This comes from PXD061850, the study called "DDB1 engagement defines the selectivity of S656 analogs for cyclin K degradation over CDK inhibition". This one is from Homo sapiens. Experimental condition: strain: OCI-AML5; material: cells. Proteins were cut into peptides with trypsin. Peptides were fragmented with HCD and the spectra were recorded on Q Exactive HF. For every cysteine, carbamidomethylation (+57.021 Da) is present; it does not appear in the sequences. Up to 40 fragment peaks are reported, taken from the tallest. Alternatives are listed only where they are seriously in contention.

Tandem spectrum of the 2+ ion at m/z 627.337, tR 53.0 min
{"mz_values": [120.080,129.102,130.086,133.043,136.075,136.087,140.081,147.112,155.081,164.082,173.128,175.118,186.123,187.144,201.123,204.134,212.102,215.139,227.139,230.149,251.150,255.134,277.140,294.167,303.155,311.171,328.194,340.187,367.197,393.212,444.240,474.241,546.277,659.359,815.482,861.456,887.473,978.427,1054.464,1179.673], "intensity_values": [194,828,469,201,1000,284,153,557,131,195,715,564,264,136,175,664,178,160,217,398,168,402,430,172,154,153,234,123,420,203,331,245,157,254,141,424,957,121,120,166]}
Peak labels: 147.112 y1 +K; 204.134 y2 +G; 367.197 y3 +Y; 164.082 b1 +[+26.0157]-H; 546.277 b4 +RPE; 659.359 b5 +L; 887.473 b7 +ID; 444.240 b7++; 129.102 y1-H2O; 130.086 y1-NH3; 186.123 y2-H2O; 303.155 b2-NH3; 136.087 a1; 340.187 int(PEL); 136.075 imm Y
Likeliest peptide: [+26.0157]-HRPELIDYGK, weak, 60%
Precursor neutral mass: 1252.659 Da